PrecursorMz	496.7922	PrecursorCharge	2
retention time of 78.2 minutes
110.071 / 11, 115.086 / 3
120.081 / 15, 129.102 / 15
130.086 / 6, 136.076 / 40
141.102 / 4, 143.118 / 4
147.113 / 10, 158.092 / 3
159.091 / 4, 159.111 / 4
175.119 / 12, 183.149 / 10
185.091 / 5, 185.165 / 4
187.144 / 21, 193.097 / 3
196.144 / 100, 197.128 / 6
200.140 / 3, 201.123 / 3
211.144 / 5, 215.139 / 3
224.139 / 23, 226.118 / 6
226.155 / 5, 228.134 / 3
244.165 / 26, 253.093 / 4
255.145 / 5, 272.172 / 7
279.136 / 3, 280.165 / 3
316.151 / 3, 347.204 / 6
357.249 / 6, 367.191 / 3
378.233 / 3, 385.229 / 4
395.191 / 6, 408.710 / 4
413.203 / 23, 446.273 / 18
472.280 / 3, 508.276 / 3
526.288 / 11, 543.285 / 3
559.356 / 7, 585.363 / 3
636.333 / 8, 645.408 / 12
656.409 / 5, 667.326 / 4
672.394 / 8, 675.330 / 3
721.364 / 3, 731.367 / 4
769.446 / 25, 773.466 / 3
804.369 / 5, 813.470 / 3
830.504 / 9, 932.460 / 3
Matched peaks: no assignments
Candidates: no reliable match

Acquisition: Sampled organism(s): Cupriavidus metallidurans CH34. Recorded for this sample: medium: Tris-buffered mineral salt medium with sodium gluconate. Protease for the digest: trypsin. Spectra were acquired by HCD fragmentation; the instrument was Orbitrap Exploris 480.